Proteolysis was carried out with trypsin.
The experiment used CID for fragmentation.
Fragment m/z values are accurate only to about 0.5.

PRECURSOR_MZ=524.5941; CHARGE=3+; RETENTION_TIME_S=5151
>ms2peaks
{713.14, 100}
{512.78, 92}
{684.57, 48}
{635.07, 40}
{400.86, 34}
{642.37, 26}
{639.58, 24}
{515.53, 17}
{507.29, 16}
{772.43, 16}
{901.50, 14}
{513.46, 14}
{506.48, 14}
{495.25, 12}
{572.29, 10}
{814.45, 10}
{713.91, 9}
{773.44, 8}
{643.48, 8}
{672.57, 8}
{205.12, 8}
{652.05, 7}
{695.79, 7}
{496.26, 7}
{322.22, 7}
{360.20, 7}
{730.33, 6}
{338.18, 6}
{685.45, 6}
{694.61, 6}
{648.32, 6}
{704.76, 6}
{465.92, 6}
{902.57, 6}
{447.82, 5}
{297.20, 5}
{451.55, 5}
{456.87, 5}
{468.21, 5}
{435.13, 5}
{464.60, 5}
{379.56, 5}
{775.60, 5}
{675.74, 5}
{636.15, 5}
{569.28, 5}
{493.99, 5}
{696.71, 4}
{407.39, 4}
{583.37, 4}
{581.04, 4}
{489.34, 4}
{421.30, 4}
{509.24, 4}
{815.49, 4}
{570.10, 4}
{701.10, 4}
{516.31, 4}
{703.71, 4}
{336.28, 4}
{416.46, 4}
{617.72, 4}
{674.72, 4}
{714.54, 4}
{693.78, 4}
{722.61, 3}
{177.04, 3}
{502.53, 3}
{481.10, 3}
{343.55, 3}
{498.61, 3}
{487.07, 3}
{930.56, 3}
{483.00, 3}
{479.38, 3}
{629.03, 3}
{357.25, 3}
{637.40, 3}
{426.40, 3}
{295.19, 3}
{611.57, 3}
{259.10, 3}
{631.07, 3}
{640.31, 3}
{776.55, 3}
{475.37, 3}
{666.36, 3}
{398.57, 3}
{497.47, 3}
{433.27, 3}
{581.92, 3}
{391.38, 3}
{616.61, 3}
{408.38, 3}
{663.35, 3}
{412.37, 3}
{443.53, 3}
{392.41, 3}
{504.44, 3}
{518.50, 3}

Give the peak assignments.
495.25 -> y4, 642.37 -> y5, 814.45 -> y7, 901.50 -> y8, 635.07 -> y11^2+, 684.57 -> y12^2+, 713.14 -> y13^2+, 205.12 -> b2, 572.29 -> b5, 930.56 -> b9, 643.48 -> y5 isotope, 815.49 -> y7 isotope, 902.57 -> y8 isotope

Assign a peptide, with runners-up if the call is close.
FGVMHVSTAFNFSK
Assignment confidence: high

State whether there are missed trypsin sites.
The peptide contains none.

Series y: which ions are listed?
y4, y5, y7, y8, y11, y12 and y13.

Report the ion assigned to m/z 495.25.
m/z 495.25 is assigned as y4, that is, the last 4 residues (NFSK), charge 1+.